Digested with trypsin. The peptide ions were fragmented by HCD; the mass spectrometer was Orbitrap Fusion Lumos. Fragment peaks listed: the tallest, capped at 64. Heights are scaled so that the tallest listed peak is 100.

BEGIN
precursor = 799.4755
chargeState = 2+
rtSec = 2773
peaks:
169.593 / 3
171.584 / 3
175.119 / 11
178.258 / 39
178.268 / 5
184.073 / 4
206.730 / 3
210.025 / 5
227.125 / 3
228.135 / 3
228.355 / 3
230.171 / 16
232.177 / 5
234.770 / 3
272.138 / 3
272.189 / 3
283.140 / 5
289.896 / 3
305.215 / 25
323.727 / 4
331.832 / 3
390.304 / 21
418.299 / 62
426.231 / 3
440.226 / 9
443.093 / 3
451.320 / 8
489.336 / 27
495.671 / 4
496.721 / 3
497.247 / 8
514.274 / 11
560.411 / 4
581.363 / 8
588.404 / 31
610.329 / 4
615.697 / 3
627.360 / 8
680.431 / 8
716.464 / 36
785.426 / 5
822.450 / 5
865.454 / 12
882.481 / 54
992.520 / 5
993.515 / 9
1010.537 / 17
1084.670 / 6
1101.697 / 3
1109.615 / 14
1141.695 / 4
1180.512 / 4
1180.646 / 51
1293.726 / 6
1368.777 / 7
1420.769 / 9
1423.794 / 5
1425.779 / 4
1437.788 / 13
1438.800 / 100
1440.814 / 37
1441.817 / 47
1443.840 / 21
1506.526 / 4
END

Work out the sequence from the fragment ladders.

The precursor is at m/z 799.4755, its charge is 2+, and its neutral mass is 1596.936 Da.

Beginning at water plus a proton (19.018), read the y ions from the C-terminus:
y1 175.119: +156.101 = R
y 514.274: +339.155 = a gap that this step does not resolve
y 627.360: +113.086 = L/I
y 785.426: +158.066 = a gap consistent with A + S, or G + T
y 882.481: +97.055 = P
y 1010.537: +128.056 = Q
y 1109.615: +99.078 = V
y 1180.646: +71.031 = A
Difference between MH+ and the last y ion: 417.30 = L/I with the terminal +304.21

The b series goes from the N-terminus, and its starting value is a proton (1.007):
b1 418.299: +417.292 = L/I with the terminal +304.21
b2 489.336: +71.037 = A
b3 588.404: +99.068 = V
b4 716.464: +128.060 = Q
b 1084.670: +368.206 = a gap that this step does not resolve
b 1141.695: +57.025 = G

Given the precursor mass, the b ion at 1141.695 and the y ion at 175.119 break bonds that are 282.14 apart: a gap that this step does not resolve

From these steps alone: [+304.2071]-LAVQP(158.066 Da)LG(282.14 Da)R. Mass does not tell L from I, so L stands for either.

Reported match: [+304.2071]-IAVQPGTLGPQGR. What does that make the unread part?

GT weighs 158.069, for the gap of 158.066.
PQG weighs 282.133, for the gap of 282.14.
Its calculated mass is 1596.927 Da, and the precursor gives 1596.936.

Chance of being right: 99%
Labelled peaks: 175.119 = y1; 514.274 = y5; 627.360 = y6; 785.426 = y8; 882.481 = y9; 1010.537 = y10; 1109.615 = y11; 1180.646 = y12; 418.299 = b1; 489.336 = b2; 588.404 = b3; 716.464 = b4; 1084.670 = b8; 1141.695 = b9; 440.226 = y4-NH3; 497.247 = y5-NH3; 610.329 = y6-NH3; 865.454 = y9-NH3; 992.520 = y10-H2O; 993.515 = y10-NH3; 390.304 = a1; 560.411 = a3; 228.135 = int(VQ); 283.140 = int(QPG); 305.215 = cleaved tag